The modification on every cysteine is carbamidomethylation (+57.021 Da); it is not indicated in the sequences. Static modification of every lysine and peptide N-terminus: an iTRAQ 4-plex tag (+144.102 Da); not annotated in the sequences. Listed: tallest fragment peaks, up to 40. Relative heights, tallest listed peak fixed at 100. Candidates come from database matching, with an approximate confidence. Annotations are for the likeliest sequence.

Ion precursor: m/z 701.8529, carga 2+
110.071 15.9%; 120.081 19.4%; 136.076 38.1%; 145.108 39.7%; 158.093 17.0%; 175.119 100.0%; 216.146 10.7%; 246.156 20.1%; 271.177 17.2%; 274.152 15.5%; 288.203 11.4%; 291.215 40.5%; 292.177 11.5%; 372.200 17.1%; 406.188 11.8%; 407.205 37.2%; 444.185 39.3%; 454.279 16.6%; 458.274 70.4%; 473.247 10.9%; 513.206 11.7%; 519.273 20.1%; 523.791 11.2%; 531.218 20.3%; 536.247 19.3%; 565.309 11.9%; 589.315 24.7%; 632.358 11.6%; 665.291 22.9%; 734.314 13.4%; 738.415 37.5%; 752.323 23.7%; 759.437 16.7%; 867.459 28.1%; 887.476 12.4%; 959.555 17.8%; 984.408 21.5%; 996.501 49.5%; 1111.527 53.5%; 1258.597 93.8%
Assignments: 175.119: y1 | 288.203: y2 | 738.415: y6 | 867.459: y7 | 996.501: y8 | 1111.527: y9 | 292.177: b1 | 407.205: b2 | 536.247: b3 | 665.291: b4 | 752.323: b5 | 158.093: y1-NH3 | 271.177: y2-NH3 | 734.314: b5-H2O | 984.408: b7-H2O | 120.081: Imm-F | 136.076: Imm-Y | 145.108: whole tag
Candidate: FDEESYSLLR
Conf.: 99%
Could also be: none in contention
Modifications: only the fixed ones | Mass error: +1.0 ppm | Cleavages seen: 7 of 9 | Protein match: Translocon-associated protein subunit delta (Ssr4, Q62186) | Position in protein: 106-115 | Observed mass: 1401.691 Da | Cleavage: one end was not made by the enzyme | Order taken from the database: Y6-L8

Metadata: Source species: Mus musculus. Sample conditions: material: sperm; itraq mix: Cmtm4 knockout and wild type. The digest was prepared with trypsin. Measured on Q Exactive.